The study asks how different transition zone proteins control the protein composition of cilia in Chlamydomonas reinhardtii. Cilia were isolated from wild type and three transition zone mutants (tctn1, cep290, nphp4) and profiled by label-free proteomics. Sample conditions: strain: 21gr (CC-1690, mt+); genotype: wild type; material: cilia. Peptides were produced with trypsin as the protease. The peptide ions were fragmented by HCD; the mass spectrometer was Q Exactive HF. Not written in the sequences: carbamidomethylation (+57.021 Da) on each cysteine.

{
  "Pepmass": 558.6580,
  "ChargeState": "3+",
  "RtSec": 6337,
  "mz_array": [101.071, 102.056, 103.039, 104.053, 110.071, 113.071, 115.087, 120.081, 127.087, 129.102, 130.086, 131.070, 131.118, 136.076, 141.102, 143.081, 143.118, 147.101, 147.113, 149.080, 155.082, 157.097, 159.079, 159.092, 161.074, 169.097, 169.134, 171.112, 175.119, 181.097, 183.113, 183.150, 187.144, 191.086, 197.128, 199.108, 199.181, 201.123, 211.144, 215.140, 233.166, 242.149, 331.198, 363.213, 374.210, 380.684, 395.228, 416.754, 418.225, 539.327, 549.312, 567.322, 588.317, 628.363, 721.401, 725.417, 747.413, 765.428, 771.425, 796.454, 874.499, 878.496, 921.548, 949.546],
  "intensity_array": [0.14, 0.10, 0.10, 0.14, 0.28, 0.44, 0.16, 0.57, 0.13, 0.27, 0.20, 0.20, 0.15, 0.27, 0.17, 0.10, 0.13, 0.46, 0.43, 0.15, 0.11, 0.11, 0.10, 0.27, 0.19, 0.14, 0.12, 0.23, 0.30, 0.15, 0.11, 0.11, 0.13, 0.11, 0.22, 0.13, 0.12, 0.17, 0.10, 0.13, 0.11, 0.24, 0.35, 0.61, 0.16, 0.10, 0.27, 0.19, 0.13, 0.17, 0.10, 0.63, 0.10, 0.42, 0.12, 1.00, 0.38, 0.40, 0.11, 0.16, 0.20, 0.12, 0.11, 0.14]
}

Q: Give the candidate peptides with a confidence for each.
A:
  ERAPLPTLAPPLSPSK | firm, 99%

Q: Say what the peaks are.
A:
- 147.113: y1+
- 331.198: y3+
- 418.225: y4+
- 628.363: y6+
- 725.417: y7+
- 363.213: y7++
- 796.454: y8+
- 567.322: b5+
- 765.428: b7+
- 878.496: b8+
- 949.546: b9+
- 129.102: y1-H2O+
- 130.086: y1-NH3+
- 157.097: y3-H2O++
- 549.312: b5-H2O+
- 747.413: b7-H2O+
- 374.210: b7-H2O++
- 102.056: a1+
- 539.327: a5+
- 921.548: a9+
- 395.228: PPLS internal

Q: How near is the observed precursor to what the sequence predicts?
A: The computed m/z is 558.6577; the error is therefore +0.6 ppm.

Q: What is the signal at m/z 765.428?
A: m/z 765.428: b7+, the first 7 residues (ERAPLPT), charge 1+.

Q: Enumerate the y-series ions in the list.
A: y1, y3, y4, y6, y7 and y8.

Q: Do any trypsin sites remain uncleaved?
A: 1, located after R2.